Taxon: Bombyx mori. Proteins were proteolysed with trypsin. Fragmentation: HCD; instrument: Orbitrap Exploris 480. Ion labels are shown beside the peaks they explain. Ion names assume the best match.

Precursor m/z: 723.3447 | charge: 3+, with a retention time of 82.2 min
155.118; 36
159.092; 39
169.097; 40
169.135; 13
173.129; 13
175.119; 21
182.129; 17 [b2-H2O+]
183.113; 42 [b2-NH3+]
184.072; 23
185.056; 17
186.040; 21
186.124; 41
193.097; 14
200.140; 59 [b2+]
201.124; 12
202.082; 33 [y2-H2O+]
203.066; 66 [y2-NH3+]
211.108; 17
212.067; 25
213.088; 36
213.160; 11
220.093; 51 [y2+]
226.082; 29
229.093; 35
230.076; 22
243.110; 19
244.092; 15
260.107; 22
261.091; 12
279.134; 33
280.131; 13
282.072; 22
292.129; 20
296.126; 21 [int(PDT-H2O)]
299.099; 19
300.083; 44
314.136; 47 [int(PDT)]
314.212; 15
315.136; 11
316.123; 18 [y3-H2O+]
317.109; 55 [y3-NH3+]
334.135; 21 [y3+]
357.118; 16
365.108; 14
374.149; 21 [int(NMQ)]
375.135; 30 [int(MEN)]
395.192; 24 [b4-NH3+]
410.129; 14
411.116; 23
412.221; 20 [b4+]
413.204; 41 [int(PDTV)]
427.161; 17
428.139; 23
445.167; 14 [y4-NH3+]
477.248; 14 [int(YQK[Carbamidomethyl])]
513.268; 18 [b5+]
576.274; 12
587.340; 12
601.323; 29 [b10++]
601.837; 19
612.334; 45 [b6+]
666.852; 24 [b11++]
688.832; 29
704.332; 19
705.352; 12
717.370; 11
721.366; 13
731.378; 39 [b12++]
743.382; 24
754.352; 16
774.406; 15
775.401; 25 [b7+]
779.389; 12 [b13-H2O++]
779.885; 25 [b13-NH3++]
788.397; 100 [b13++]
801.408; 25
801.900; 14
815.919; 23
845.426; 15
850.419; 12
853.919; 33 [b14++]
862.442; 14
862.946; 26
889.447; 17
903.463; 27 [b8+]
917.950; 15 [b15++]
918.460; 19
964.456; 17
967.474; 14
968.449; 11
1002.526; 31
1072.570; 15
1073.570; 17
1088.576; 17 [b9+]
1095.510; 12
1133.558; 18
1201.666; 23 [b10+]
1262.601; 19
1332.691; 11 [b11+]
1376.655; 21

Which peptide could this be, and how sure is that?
{"KAPDTVYQK[Carbamidomethyl]LMENMQNNS": "90%"}

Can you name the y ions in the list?
y2 and y3.

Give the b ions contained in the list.
b2, b4, b5, b6, b7, b8, b9, b10, b11, b12, b13, b14 and b15.

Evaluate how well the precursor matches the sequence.
By calculation the m/z is 723.3419, which means an error of +3.9 ppm.

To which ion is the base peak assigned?
m/z 788.397 is due to b13++, that is, the first 13 residues (KAPDTVYQKLMEN), charge 2+.